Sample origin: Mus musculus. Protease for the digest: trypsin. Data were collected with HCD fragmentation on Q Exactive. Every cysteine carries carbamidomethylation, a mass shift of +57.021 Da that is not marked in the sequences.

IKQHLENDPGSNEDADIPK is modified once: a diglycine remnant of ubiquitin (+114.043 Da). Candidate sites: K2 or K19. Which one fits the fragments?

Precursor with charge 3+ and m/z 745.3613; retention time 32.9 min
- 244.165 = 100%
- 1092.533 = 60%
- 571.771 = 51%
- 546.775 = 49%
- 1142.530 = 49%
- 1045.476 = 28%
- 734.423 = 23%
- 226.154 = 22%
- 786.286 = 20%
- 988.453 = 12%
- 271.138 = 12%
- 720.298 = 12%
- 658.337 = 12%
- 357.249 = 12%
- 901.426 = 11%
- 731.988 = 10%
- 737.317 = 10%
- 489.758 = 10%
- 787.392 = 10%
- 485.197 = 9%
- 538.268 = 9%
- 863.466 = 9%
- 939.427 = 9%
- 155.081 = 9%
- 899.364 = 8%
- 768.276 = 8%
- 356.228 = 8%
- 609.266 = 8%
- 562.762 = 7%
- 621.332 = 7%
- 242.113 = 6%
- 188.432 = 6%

The fragment evidence, y2 at 244.165, y11(2+) at 571.771 and b8 at 1092.533, agrees with K2 but not with K19. The site is K2: IK(gg)QHLENDPGSNEDADIPK.

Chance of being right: 99%
Annotation: int. PG (155.081) | y2-H2O (226.154) | int. PGS (242.113) | y2 (244.165) | b2 (356.228) | y3 (357.249) | int. PGSNE (485.197) | b8-NH3(2+) (538.268) | b8(2+) (546.775) | y11-H2O(2+) (562.762) | y11(2+) (571.771) | y6 (658.337) | b5 (734.423) | y7 (787.392) | b6 (863.466) | y8 (901.426) | b16(2+) (939.427) | y9 (988.453) | y10 (1045.476) | b8 (1092.533) | y11 (1142.530)